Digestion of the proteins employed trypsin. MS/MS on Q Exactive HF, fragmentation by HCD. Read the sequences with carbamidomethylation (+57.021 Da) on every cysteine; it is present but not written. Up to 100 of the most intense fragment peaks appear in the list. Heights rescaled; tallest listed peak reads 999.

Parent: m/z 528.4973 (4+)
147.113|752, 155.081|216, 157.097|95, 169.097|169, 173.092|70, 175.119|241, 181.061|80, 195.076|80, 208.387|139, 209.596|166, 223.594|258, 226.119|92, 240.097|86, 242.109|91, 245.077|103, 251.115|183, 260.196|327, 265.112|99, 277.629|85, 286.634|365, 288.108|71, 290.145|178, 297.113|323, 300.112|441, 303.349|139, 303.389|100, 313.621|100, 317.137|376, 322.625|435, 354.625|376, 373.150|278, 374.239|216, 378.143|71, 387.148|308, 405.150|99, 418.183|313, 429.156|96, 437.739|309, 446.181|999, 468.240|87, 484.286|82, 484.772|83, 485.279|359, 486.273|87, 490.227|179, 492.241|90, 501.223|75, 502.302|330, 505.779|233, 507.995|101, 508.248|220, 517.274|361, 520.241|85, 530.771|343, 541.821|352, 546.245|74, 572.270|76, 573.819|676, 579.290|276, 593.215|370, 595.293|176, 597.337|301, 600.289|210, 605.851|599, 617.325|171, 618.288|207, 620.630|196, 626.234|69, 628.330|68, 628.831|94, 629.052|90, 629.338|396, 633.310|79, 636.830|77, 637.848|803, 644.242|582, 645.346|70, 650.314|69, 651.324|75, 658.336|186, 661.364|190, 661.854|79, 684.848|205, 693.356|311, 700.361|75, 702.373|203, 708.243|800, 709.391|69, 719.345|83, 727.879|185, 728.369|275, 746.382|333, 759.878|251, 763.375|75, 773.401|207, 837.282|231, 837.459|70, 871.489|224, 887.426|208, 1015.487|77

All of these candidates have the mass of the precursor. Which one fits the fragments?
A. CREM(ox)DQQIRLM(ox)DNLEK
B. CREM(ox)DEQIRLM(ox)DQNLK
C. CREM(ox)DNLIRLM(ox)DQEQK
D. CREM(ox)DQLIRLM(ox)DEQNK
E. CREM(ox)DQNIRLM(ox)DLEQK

B

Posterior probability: 0.99
Ion assignments: 147.113 [y1], 223.594 [b3²⁺], 245.077 [int. DE], 260.196 [y2], 288.108 [b4-H2O²⁺], 297.113 [b4²⁺], 300.112 [b2-NH3], 317.137 [b2], 354.625 [b5²⁺], 374.239 [y3], 418.183 [a3], 429.156 [b3-NH3], 446.181 [b3], 484.286 [y4-H2O], 485.279 [y4-NH3], 502.302 [y4], 517.274 [y8²⁺], 541.821 [y9-CH4SO²⁺], 573.819 [y9²⁺], 593.215 [b4], 600.289 [y5-NH3], 605.851 [y10-CH4SO²⁺], 617.325 [y5], 628.831 [y10-H2O²⁺], 629.338 [y10-NH3²⁺], 637.848 [y10²⁺], 644.242 [b5-CH4SO], 693.356 [y11-H2O²⁺], 700.361 [y6-CH4SO], 702.373 [y11²⁺], 708.243 [b5], 727.879 [y12-CH4SO²⁺], 759.878 [y12²⁺], 837.282 [b6]